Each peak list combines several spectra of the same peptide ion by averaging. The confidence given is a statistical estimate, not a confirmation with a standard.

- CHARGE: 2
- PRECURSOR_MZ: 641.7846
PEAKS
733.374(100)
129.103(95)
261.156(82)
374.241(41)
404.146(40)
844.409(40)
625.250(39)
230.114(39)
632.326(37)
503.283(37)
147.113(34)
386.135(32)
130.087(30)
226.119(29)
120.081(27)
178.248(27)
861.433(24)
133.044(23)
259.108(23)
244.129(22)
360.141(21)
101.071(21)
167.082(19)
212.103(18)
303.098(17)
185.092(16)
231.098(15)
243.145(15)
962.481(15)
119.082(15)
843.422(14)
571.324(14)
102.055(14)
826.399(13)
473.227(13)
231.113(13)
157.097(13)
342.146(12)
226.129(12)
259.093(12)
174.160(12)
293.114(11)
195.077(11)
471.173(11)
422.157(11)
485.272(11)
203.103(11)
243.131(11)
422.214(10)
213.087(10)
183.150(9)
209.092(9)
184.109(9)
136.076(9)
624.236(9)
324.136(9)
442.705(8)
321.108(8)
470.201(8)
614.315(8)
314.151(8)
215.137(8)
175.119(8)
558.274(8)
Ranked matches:
- YC(cam)PETEEINK (confident)
From protein: Calmodulin-regulated spectrin-associated protein 2 (CAMSAP2, Q08AD1)
Protein positions: 1415-1424
Protein's organism: Homo sapiens
Assigned peaks: y_1+ +K (147.113); y_2+ +N (261.156); y_3+ +I (374.241); y_4+ +E (503.283); y_5+ +E (632.326); y_6+ +T (733.374); y_1-H2O+ (129.103); y_1-NH3+ (130.087); y_2-H2O+ (243.145); y_2-NH3+ (244.129); y_4-H2O+ (485.272); y_5-H2O+ (614.315); y_7-H2O+ (844.409); internal ETE (360.141); internal TEEI (473.227); imm(E) (102.055); imm(C(cam)) (133.044); imm(Y) (136.076)

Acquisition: Species: Homo sapiens. Fragmentation | HCD.